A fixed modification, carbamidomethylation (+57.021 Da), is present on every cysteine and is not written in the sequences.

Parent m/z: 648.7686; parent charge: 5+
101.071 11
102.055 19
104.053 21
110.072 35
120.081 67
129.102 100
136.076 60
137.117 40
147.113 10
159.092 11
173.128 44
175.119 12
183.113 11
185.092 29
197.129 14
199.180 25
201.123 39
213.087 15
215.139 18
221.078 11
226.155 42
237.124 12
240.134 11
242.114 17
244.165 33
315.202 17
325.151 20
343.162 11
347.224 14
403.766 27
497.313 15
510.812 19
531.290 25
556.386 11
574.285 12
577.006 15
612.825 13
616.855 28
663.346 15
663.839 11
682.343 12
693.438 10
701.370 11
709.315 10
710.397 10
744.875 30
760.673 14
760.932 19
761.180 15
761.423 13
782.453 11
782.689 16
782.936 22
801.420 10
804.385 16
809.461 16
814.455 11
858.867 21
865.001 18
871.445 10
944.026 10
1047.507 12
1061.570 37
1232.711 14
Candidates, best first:
1) LSGPSLKMPSLEISAPKVTAPDVDLHLKAPK | good, 90%
PTMs: none | Calculated monoisotopic mass: 3238.7999 Da | Protein match: Neuroblast differentiation-associated protein AHNAK (AHNAK, Q09666) | Position in protein: 4899-4929 | Organism: Homo sapiens | Neutral mass: 3238.807 Da | Order taken from the database: L1-S2, G3-M8, P9-L11, E12-I13, S14-A15, P16-A20, P21-D22, V23-D24, L27-K28
Fragment annotation:
129.10,y1-H2O
173.13,a2
226.16,y2-H2O
201.12,b2
110.07,imm H
244.17,y2
616.86,y11^2
403.77,y7^2
104.05,imm M
102.06,imm E
510.81,y9^2
865.00,y16^2
242.11,int. SGP
315.20,y3
809.46,y23^3
577.01,y16^3
347.22,y6^2
1232.71,y11
556.39,y5
183.11,b2-H2O
240.13,b3-H2O
814.46,b8
944.03,y18^2
147.11,y1
693.44,y6
710.40,y20^3

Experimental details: Taxon: Homo sapiens. Protease for the digest: trypsin. Fragmentation type: HCD.